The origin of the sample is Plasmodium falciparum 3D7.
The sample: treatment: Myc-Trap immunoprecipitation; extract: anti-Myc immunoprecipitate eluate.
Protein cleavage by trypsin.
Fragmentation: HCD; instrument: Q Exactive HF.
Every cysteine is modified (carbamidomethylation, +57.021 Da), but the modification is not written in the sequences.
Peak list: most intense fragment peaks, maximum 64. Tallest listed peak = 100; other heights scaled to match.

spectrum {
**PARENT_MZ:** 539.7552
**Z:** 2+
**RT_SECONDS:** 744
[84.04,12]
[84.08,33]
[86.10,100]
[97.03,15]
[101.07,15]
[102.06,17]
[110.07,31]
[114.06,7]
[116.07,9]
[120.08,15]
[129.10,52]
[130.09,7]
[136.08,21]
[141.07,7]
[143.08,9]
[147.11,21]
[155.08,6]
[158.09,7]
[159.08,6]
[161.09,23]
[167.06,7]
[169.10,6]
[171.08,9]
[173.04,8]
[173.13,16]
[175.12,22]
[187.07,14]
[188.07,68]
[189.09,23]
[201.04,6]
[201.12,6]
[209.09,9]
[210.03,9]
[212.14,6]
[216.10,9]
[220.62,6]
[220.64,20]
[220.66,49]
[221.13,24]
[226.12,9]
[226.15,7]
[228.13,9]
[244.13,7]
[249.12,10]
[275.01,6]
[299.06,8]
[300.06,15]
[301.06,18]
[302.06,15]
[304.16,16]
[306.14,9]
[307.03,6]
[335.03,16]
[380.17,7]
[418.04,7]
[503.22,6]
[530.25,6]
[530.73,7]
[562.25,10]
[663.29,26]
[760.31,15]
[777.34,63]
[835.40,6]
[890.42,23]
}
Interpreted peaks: 84.04 E-18 immonium; 86.10 L/I immonium; 102.06 E immonium; 158.09 y1-17; 161.09 a2; 171.08 b2-18; 175.12 y1; 189.09 b2; 304.16 y2; 380.17 y6-18^2; 562.25 y4; 663.29 y5; 760.31 y6-17; 777.34 y6; 890.42 y7
ID: TSINTEEER
How sure: 99%
Chemical formula: C42H71N13O20; Calculated mass: 1077.4938 Da; Precursor error: +1.9 ppm; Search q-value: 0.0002; Source protein: N-acetylgalactosaminide beta-1,3-galactosyltransferase (PF3D7_0310400, O77361); Location: 524-532